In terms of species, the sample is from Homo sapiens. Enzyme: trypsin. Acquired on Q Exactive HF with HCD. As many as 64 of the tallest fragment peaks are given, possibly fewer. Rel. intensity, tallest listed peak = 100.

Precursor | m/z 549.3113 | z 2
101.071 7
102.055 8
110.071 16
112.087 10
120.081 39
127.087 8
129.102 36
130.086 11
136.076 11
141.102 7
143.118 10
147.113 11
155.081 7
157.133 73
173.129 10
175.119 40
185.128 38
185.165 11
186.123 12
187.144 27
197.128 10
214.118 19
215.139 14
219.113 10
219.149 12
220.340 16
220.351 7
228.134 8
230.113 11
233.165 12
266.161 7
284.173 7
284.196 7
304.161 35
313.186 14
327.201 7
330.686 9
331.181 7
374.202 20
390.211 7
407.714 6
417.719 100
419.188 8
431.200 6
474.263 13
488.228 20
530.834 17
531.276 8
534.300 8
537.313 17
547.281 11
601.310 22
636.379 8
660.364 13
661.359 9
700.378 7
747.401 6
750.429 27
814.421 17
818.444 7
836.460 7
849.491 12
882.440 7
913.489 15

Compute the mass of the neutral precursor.
1096.608 Da, from (m/z − 1.00728) × 2.

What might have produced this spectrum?
1) AIVNVIGM(ox)HK - 0.99

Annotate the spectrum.
y1: 147.113
y2: 284.173
y4: 488.228
y5: 601.310
y6: 700.378
y7: 814.421
y7²⁺: 407.714
y8: 913.489
b2: 185.128
b3: 284.196
y1-H2O: 129.102
y1-NH3: 130.086
y2-H2O: 266.161
y5-CH4SO: 537.313
y6-CH4SO: 636.379
y8-CH4SO: 849.491
a2: 157.133
internal-VNV: 313.186
internal-IVN: 327.201
immonium H: 110.071

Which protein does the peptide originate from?
Splicing factor 3B subunit 1 (SF3B1, O75533), residues 999 to 1008.

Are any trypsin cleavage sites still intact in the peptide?
Zero missed sites.

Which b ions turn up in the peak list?
b2 and b3.

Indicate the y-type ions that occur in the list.
y1, y2, y4, y5, y6, y7 and y8.